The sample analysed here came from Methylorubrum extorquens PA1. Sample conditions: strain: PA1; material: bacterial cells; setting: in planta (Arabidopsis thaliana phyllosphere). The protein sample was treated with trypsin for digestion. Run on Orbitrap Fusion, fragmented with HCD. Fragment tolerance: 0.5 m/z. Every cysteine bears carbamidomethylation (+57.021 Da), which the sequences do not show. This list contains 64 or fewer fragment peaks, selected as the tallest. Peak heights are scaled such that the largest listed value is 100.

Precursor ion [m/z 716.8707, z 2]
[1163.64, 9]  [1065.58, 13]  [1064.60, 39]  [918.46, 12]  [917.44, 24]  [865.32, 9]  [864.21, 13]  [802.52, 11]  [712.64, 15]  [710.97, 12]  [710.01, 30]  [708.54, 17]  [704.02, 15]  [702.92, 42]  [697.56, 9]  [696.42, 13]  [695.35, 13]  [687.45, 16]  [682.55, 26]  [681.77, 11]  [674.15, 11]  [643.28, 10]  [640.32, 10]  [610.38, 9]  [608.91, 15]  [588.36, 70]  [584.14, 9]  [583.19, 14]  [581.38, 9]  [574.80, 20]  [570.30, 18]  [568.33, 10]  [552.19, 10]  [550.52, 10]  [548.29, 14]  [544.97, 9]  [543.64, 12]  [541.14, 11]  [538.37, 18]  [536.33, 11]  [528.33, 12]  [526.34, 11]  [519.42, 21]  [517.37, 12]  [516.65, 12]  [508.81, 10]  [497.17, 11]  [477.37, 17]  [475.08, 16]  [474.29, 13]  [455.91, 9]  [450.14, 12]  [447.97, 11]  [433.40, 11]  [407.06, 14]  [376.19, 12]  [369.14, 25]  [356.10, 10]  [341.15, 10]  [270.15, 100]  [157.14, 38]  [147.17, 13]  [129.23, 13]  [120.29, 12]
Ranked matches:
1) (+43.01)-LIVFDVDPDTGAK [0.90]
Molecular formula: C64H101N15O22 | Theoretical neutral mass: 1431.7246 Da | Mass error: +1.6 ppm | Intensity explained: 36% | Bonds covered: 8 of 12 | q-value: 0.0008 | Protein: DNA-directed RNA polymerase subunit beta (rpoB, A9W8N8) | Position in protein: 106-118 | Species: Methylorubrum extorquens | Residues the ladder does not order: V6-D7, P8-D9, T10-A12
Marked peaks:
[1163.64, 9](y11)  [1065.58, 13](y10 iso1)  [1064.60, 39](y10)  [918.46, 12](y9 iso1)  [917.44, 24](y9)  [865.32, 9](?)  [864.21, 13](?)  [802.52, 11](y8)  [712.64, 15](?)  [710.97, 12](?)  [710.01, 30](?)  [708.54, 17](?)  [704.02, 15](?)  [702.92, 42](?)  [697.56, 9](?)  [696.42, 13](?)  [695.35, 13](?)  [687.45, 16](?)  [682.55, 26](?)  [681.77, 11](?)  [674.15, 11](?)  [643.28, 10](?)  [640.32, 10](?)  [610.38, 9](?)  [608.91, 15](?)  [588.36, 70](y6)  [584.14, 9](?)  [583.19, 14](?)  [581.38, 9](?)  [574.80, 20](?)  [570.30, 18](y6-H2O)  [568.33, 10](?)  [552.19, 10](?)  [550.52, 10](?)  [548.29, 14](?)  [544.97, 9](?)  [543.64, 12](?)  [541.14, 11](?)  [538.37, 18](?)  [536.33, 11](?)  [528.33, 12](?)  [526.34, 11](?)  [519.42, 21](?)  [517.37, 12](?)  [516.65, 12](?)  [508.81, 10](?)  [497.17, 11](?)  [477.37, 17](?)  [475.08, 16](?)  [474.29, 13](?)  [455.91, 9](?)  [450.14, 12](?)  [447.97, 11](?)  [433.40, 11](?)  [407.06, 14](?)  [376.19, 12](y4)  [369.14, 25](b3)  [356.10, 10](?)  [341.15, 10](?)  [270.15, 100](b2)  [157.14, 38](b1)  [147.17, 13](y1)  [129.23, 13](?)  [120.29, 12](?)